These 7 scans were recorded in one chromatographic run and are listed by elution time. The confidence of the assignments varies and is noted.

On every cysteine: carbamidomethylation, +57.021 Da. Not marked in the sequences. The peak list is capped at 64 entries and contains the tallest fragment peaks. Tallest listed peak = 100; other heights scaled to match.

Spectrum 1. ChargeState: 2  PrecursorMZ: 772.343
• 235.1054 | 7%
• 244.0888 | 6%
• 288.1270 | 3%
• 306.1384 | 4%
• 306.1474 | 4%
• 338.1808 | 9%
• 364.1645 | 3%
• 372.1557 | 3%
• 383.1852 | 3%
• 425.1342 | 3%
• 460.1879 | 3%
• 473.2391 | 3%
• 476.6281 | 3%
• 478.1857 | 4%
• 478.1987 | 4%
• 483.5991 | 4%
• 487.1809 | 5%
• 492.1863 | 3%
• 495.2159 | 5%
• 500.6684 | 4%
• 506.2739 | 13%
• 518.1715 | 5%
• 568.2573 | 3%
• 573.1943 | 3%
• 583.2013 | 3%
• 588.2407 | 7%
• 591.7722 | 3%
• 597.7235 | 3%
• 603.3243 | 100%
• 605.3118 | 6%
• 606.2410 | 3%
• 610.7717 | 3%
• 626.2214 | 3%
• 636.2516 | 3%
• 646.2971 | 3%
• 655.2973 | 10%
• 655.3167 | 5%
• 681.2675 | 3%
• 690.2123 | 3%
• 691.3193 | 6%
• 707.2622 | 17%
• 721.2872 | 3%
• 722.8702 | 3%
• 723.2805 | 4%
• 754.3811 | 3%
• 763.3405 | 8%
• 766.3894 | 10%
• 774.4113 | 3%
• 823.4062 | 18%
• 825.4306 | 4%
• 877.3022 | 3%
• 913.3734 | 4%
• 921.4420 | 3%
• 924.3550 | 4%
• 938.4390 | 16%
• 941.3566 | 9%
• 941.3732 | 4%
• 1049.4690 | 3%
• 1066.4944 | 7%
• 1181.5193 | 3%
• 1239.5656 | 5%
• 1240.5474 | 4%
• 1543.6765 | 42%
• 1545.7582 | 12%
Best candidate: HPFVFM(ox)NYMGER
Estimated confidence: 60%
Not ruled out: none close
Ions assigned: y5 at 655.2973; prec-H2O++ at 763.3405; b10 at 1240.5474; prec at 1543.6765

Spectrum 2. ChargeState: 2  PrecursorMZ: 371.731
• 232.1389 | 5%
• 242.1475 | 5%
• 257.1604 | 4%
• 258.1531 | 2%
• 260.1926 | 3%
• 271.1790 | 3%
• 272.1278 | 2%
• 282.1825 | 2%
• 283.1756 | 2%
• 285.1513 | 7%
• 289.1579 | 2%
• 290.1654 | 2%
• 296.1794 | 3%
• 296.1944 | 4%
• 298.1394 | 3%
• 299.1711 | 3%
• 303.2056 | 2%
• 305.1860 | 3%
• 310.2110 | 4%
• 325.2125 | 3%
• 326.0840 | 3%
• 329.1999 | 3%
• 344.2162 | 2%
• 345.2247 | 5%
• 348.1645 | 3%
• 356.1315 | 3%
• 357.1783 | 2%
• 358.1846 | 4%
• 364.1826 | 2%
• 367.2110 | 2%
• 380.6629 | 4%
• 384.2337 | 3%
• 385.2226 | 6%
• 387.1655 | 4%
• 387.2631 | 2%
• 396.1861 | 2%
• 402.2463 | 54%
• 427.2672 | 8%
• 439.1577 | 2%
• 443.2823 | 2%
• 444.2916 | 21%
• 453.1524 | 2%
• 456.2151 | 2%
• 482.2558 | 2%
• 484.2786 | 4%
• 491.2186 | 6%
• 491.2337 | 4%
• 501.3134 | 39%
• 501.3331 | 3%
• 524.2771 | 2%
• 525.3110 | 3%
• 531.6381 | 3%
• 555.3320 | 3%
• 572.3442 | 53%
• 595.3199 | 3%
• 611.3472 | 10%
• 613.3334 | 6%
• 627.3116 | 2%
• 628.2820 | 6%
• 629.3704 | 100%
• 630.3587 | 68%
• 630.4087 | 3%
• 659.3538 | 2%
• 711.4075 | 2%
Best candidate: LGAVGLGR
Estimated confidence: 95%
Not ruled out: none close
Monoisotopic mass: 741.4497 Da | Bond coverage: 6 of 7 | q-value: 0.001 | From protein: Carboxypeptidase Q (CCNA_02627, A0A0H3CB13) | Taxon: Caulobacter vibrioides
Ions assigned: y2 at 232.1389; b3 at 242.1475; y3 at 345.2247; y4-H2O at 384.2337; y4-NH3 at 385.2226; y4 at 402.2463; y5-NH3 at 484.2786; y5 at 501.3134; y6-NH3 at 555.3320; y6 at 572.3442; y7 at 629.3704

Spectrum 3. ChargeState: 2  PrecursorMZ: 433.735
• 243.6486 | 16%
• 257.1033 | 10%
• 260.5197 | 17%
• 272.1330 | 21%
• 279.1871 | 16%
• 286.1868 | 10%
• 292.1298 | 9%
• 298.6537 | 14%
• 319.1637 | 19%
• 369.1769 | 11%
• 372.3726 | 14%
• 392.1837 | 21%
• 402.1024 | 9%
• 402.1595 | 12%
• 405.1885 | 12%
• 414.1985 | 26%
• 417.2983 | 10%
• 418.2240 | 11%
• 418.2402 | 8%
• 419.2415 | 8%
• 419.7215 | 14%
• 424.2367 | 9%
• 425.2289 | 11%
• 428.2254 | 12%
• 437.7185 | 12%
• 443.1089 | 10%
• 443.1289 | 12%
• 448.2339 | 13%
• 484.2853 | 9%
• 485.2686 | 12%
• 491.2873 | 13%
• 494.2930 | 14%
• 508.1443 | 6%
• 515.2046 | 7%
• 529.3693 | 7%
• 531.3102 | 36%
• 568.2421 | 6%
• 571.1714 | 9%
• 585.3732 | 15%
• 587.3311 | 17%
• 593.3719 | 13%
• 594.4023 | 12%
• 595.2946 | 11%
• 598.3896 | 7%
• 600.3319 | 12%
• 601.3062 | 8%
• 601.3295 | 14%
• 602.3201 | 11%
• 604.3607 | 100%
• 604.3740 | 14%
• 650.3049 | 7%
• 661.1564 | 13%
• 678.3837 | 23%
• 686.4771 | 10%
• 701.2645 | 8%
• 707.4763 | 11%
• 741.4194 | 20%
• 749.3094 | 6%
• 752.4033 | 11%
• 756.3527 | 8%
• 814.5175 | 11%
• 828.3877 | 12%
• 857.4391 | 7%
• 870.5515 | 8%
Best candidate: STFLVGDK
Estimated confidence: 90%
Not ruled out: none close
Monoisotopic mass: 865.4545 Da | Bond coverage: 4 of 7 | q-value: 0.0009 | From protein: Glutathione S-transferase (CCNA_01182, A0A0H3C5T7) | Taxon: Caulobacter vibrioides
Ions assigned: y3 at 319.1637; y4 at 418.2240; prec-NH3++ at 425.2289; y5 at 531.3102; y6 at 678.3837

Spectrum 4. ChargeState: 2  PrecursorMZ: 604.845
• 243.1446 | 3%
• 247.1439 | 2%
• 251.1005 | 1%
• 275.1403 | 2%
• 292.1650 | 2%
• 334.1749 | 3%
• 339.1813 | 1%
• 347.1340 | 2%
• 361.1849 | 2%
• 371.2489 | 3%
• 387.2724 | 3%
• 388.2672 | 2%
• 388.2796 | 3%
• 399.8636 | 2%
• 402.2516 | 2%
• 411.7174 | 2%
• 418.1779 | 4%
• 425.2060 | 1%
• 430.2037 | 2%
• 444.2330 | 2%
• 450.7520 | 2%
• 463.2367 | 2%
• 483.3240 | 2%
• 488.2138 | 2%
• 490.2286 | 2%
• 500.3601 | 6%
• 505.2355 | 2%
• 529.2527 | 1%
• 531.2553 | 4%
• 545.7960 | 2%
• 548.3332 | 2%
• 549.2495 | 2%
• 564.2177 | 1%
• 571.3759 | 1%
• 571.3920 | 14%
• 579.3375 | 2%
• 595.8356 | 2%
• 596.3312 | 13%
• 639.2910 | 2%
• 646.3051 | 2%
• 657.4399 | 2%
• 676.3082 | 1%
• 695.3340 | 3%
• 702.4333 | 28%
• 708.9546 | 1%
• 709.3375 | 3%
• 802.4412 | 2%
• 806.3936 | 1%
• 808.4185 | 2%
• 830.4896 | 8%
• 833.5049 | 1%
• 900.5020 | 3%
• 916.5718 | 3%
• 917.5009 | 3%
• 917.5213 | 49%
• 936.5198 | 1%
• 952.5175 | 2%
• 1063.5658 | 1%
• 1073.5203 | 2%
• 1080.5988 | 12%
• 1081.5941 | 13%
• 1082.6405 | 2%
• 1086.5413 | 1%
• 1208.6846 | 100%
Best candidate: KYSQMAILVR
Estimated confidence: 99%
Not ruled out: none close
Monoisotopic mass: 1207.6747 Da | Bond coverage: 7 of 9 | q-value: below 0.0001 | From protein: DNA 3'-5' helicase (uvrD, A0A0H3C7U0) | Taxon: Caulobacter vibrioides
Ions assigned: int(YS) at 251.1005; b2-NH3 at 275.1403; b2 at 292.1650; b3-H2O at 361.1849; y3 at 387.2724; b7++ at 411.7174; int(SQMA) at 418.1779; y8-NH3++ at 450.7520; y4-NH3 at 483.3240; b4-NH3 at 490.2286; y4 at 500.3601; y5 at 571.3920; prec-H2O++ at 595.8356; prec-NH3++ at 596.3312; y6 at 702.4333; b6 at 709.3375; y7 at 830.4896; y8-NH3 at 900.5020; b8-H2O at 917.5009; y8 at 917.5213; y9-NH3 at 1063.5658; y9 at 1080.5988; y9 isotope at 1081.5941; prec at 1208.6846

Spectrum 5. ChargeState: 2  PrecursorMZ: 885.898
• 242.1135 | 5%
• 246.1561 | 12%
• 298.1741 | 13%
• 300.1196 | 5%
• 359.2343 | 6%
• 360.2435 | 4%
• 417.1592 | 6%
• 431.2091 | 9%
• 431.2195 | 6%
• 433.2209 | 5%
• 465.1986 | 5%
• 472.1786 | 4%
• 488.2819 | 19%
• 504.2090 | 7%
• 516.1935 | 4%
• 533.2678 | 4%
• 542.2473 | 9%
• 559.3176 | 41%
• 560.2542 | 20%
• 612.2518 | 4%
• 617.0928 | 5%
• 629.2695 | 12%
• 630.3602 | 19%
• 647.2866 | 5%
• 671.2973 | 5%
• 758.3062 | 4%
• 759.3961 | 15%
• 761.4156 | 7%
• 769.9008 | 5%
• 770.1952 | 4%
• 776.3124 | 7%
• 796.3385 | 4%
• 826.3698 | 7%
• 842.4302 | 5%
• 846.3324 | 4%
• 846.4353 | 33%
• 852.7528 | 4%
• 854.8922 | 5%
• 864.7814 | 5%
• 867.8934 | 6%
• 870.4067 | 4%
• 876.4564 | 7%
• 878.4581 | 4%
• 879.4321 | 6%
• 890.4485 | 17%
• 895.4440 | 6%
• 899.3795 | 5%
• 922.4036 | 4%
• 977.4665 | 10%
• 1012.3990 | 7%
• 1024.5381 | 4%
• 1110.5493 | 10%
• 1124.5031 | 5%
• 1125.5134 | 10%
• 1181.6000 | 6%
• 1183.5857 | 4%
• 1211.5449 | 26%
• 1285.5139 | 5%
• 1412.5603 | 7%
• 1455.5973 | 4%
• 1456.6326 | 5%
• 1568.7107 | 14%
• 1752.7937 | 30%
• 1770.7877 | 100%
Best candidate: TTLDESM(ox)MSEAAEIAR
Estimated confidence: 99%
Not ruled out: none close
Monoisotopic mass: 1769.7812 Da | Bond coverage: 13 of 15 | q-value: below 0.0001 | From protein: Signal recognition particle protein (srp, A0A0H3CCF4) | Taxon: Caulobacter vibrioides
Ions assigned: y2 at 246.1561; b3-H2O at 298.1741; y3 at 359.2343; b4 at 431.2091; y4 at 488.2819; b5-H2O at 542.2473; y5 at 559.3176; b5 at 560.2542; b6-H2O at 629.2695; y6 at 630.3602; b6 at 647.2866; y7 at 759.3961; b7-H2O at 776.3124; y15-H2O++ at 826.3698; y8 at 846.4353; y9 at 977.4665; b9 at 1012.3990; y10 at 1124.5031; y11 at 1211.5449; b13 at 1412.5603; y13 at 1455.5973; y14 at 1568.7107; prec at 1770.7877

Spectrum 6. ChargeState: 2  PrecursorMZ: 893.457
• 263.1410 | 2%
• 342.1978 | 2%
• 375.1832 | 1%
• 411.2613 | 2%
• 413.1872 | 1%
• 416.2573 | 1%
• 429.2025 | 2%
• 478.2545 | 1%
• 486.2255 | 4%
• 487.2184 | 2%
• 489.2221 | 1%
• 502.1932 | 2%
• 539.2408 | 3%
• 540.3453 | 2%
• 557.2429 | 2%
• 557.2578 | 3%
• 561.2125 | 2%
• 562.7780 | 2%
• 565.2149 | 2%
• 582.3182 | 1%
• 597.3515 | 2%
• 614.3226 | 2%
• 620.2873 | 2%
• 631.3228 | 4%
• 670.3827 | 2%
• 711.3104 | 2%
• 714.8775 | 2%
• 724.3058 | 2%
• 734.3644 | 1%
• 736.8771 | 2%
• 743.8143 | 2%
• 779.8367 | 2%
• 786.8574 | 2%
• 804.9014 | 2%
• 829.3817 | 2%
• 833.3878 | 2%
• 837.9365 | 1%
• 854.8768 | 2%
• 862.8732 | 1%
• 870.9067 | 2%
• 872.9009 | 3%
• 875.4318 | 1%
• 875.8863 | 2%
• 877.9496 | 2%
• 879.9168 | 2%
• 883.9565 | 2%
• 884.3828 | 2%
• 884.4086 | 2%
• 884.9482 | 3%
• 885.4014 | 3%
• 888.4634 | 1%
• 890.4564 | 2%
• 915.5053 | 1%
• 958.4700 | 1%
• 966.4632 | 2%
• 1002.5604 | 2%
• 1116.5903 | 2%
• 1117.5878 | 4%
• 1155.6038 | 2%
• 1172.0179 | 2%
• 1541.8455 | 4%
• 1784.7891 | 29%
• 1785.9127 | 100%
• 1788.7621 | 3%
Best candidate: DEIQALDEKLPVMER
Estimated confidence: 90%
Not ruled out: none close
Monoisotopic mass: 1784.8978 Da | Bond coverage: 6 of 14 | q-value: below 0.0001 | From protein: Peptide chain release factor 1 (prfA, Q9A9V5) | Taxon: Caulobacter vibrioides
Ions assigned: b4 at 486.2255; b5-H2O at 539.2408; b5 at 557.2578; y5 at 631.3228; y12++ at 714.8775; prec-NH3++ at 884.9482; y9 at 1116.5903; b10 at 1155.6038; y13 at 1541.8455; prec at 1785.9127

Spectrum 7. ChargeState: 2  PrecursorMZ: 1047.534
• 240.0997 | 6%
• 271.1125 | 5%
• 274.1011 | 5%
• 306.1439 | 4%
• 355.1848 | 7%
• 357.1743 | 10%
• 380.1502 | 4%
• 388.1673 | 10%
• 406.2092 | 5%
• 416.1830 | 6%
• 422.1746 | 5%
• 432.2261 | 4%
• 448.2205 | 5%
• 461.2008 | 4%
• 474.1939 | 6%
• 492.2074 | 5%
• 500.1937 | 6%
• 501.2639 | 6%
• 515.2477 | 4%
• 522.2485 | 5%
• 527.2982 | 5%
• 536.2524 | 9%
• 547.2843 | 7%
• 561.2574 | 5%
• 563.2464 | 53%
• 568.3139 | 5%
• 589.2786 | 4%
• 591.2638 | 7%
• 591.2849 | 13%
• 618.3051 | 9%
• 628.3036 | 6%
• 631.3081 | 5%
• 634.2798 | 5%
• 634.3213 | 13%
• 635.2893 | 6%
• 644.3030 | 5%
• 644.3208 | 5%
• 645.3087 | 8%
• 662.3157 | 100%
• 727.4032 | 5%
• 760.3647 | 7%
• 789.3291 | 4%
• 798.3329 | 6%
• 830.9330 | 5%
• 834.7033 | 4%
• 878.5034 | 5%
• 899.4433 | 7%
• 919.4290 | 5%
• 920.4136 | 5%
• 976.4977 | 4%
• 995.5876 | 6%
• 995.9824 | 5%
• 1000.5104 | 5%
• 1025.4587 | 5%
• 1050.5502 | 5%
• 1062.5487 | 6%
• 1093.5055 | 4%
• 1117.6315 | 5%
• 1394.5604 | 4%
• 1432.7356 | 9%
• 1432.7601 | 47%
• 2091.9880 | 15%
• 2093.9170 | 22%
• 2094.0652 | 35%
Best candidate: AADTGFVPM(ox)AAPAGLEVGYIK
Estimated confidence: 90%
Not ruled out: none close
Monoisotopic mass: 2093.0503 Da | Bond coverage: 6 of 20 | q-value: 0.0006 | From protein: peptidylprolyl isomerase (CCNA_01654, A0A0H3C747) | Taxon: Caulobacter vibrioides
Ions assigned: b3-H2O at 240.0997; int(TGF) at 306.1439; b5 at 416.1830; b6 at 563.2464; a7 at 634.3213; b7-H2O at 644.3030; b7 at 662.3157; y16-H2O++ at 830.9330; y8 at 878.5034; y19++ at 976.4977; y11 at 1117.6315; y14 at 1432.7601; prec at 2094.0652

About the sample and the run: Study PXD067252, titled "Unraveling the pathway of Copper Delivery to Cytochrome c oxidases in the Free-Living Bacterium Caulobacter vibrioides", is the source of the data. The sample was obtained from Caulobacter vibrioides NA1000. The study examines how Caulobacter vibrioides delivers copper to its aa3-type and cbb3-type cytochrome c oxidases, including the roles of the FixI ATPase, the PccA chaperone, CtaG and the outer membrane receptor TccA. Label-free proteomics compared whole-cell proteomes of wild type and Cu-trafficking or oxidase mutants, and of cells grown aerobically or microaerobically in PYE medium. Sample details: strain: NA1000; material: whole cells. Digest: trypsin. Acquisition instrument: timsTOF Pro.